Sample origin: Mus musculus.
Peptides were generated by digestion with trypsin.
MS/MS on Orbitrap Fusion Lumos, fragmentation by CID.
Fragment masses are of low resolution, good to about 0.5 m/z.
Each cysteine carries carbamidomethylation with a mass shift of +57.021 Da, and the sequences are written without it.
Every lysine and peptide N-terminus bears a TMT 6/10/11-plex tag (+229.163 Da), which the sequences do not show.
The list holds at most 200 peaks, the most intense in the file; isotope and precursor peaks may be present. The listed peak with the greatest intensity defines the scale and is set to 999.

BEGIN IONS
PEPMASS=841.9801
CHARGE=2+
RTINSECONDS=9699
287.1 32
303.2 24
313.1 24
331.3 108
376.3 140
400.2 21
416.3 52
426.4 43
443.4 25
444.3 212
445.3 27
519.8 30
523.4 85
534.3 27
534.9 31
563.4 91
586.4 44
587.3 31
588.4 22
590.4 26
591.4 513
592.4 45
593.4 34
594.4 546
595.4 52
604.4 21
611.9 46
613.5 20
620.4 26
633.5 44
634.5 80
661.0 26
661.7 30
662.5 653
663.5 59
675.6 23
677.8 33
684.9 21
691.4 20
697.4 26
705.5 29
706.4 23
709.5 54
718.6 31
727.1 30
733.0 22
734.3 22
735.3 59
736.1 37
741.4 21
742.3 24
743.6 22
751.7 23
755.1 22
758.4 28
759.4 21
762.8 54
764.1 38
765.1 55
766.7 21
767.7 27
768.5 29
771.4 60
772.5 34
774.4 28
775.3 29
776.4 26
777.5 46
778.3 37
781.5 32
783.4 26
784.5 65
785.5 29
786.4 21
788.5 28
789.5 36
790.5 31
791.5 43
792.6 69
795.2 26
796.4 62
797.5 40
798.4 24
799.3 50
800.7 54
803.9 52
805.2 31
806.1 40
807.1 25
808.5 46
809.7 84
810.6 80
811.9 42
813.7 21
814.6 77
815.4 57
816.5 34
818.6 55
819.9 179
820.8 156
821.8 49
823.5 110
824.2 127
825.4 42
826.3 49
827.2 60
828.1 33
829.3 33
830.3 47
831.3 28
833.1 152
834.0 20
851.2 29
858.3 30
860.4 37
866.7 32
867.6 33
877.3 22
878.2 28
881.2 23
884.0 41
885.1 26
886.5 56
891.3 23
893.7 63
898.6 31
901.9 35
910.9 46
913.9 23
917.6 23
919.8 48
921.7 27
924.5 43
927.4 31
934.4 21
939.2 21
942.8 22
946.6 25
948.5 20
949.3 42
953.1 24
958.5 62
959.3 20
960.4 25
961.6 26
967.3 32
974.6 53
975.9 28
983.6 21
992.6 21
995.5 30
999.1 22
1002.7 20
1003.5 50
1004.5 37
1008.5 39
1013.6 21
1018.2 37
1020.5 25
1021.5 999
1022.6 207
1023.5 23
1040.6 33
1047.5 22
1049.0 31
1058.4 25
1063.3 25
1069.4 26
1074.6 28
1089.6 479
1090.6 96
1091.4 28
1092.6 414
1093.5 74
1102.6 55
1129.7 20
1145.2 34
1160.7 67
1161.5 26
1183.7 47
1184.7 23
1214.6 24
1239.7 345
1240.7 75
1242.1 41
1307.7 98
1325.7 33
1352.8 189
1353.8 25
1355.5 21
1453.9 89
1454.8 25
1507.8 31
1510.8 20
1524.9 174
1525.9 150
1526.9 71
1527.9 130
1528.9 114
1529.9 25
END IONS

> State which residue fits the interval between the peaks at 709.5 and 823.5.
gap=114.0; residue=asparagine (N); residue mass=114.0

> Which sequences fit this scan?
TLFAPTNDAFK
Reliability: 99%

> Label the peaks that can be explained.
  303.2 a1
  331.3 b1
  376.3 y1
  426.4 b2-H2O
  444.3 b2
  445.3 b2 isotope
  523.4 y2
  563.4 a3
  591.4 b3
  592.4 b3 isotope
  594.4 y3
  595.4 y3 isotope
  634.5 a4
  662.5 b4
  663.5 b4 isotope
  709.5 y4
  823.5 y5
  833.1 precursor-H2O++
  860.4 b6
  974.6 b7
  1021.5 y7
  1022.6 y7 isotope
  1074.6 y8-H2O
  1089.6 b8
  1090.6 b8 isotope
  1092.6 y8
  1093.5 y8 isotope
  1160.7 b9
  1161.5 b9 isotope
  1239.7 y9
  1240.7 y9 isotope
  1307.7 b10
  1352.8 y10
  1353.8 y10 isotope

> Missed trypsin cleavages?
Count: 0.

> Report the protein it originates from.
Periostin (Postn, Q62009), residues 534 to 544.

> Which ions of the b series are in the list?
b1, b2, b3, b4, b6, b7, b8, b9 and b10.

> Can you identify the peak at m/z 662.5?
m/z 662.5 is b4: the first 4 residues (TLFA), charge 1+.